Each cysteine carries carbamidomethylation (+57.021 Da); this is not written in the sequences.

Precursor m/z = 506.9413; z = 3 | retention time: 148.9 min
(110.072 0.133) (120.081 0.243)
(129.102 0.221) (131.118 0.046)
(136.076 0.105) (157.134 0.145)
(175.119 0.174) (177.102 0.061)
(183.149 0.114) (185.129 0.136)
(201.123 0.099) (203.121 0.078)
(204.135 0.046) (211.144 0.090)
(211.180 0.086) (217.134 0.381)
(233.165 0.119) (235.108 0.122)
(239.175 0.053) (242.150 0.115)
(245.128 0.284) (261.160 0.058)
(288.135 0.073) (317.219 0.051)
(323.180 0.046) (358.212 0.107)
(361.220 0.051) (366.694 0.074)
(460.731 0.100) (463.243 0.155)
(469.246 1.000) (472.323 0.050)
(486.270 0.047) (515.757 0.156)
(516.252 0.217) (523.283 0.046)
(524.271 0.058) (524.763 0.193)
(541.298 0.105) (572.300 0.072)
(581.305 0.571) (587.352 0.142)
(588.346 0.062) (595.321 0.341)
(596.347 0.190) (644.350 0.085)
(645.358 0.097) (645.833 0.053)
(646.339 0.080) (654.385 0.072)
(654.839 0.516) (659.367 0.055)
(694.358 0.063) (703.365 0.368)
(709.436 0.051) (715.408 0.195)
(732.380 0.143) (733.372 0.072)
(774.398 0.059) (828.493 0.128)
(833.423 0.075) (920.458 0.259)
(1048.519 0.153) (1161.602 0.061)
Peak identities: 110.072 -> H immonium | 120.081 -> F immonium | 175.119 -> y1 | 183.149 -> a2 | 211.144 -> b2 | 217.134 -> int(PF-CO) | 233.165 -> int(FL-CO) | 235.108 -> int(SF) | 242.150 -> int(LQ) | 245.128 -> int(PF) | 261.160 -> int(FL) | 358.212 -> b3 | 361.220 -> y3 | 366.694 -> y6++ | 460.731 -> y8++ | 469.246 -> y12+++ | 486.270 -> int(PFLQ) | 515.757 -> y9-H2O++ | 516.252 -> y9-NH3++ | 524.763 -> y9++ | 572.300 -> y10-H2O++ | 581.305 -> y10++ | 595.321 -> y5 | 645.833 -> y11-H2O++ | 646.339 -> y11-H2O++ isotope | 654.839 -> y11++ | 694.358 -> y12-H2O++ | 703.365 -> y12++ | 732.380 -> y6 | 833.423 -> y7 | 920.458 -> y8 | 1048.519 -> y9 | 1161.602 -> y10
Proposed sequence: IPFLQSTHSFSVR (confidence 0.99)
PTMs: none
Formula: C70H107N19O19
Theoretical neutral mass: 1517.7991 Da
Matched intensity: 69%
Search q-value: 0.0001
Precursor neutral mass: 1517.802 Da

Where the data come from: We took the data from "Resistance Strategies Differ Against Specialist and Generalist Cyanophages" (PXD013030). Sample details: organism: Synechococcus; treatment: cyanophage infection. Digest: trypsin. Acquisition details: instrument Q Exactive, fragmentation HCD.